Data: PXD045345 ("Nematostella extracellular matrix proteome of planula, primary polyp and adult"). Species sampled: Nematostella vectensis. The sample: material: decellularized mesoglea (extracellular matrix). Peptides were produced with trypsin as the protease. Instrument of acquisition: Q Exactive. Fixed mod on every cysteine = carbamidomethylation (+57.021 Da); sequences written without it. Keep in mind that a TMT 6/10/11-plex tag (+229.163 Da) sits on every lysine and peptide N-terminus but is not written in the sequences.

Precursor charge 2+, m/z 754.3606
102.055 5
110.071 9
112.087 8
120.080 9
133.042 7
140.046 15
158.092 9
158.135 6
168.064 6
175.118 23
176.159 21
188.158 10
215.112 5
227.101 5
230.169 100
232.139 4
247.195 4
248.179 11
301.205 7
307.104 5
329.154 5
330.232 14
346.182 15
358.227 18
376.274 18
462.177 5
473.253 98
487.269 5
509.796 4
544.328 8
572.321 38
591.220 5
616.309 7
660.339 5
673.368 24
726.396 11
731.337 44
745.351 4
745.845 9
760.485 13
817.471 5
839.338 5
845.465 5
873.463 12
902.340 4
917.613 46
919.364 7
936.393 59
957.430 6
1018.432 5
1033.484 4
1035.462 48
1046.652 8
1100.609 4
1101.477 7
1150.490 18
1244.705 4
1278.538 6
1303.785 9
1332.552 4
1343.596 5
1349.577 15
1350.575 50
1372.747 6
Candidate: QDVPGFCENGR
Confidence: confident, 99%
Modifications: only the fixed ones
Elemental formula: C60[13C]4H99N18[15N]O21S
Calculated monoisotopic mass: 1506.7088 Da
Precursor error: -1.4 ppm
Bonds covered: 10 of 10
Neutral mass: 1506.707 Da
Residues whose order the peaks leave open: none
Assignments:
102.055 5 imm(E)
110.071 9 n/a
112.087 8 imm(R-NH3)
120.080 9 imm(F)
133.042 7 imm(C(cam))
140.046 15 n/a
158.092 9 y(1)-NH3
158.135 6 n/a
168.064 6 n/a
175.118 23 y(1)
176.159 21 n/a
188.158 10 n/a
215.112 5 y(2)-NH3
227.101 5 n/a
230.169 100 intact tag
232.139 4 y(2)
247.195 4 n/a
248.179 11 n/a
301.205 7 n/a
307.104 5 n/a
329.154 5 y(3)-NH3
330.232 14 a(1)
346.182 15 y(3)
358.227 18 b(1)
376.274 18 n/a
462.177 5 internal PGFC
473.253 98 b(2)
487.269 5 n/a
509.796 4 n/a
544.328 8 a(3)
572.321 38 b(3)
591.220 5 internal PGFCE
616.309 7 n/a
660.339 5 n/a
673.368 24 n/a
726.396 11 b(5)
731.337 44 n/a
745.351 4 p-H2O++
745.845 9 p-NH3++
760.485 13 n/a
817.471 5 n/a
839.338 5 y(7)
845.465 5 a(6)
873.463 12 b(6)
902.340 4 n/a
917.613 46 n/a
919.364 7 y(8)-NH3
936.393 59 y(8)
957.430 6 n/a
1018.432 5 y(9)-NH3
1033.484 4 b(7)
1035.462 48 y(9)
1046.652 8 n/a
1100.609 4 n/a
1101.477 7 n/a
1150.490 18 y(10)
1244.705 4 n/a
1278.538 6 n/a
1303.785 9 n/a
1332.552 4 n/a
1343.596 5 n/a
1349.577 15 n/a
1350.575 50 n/a
1372.747 6 n/a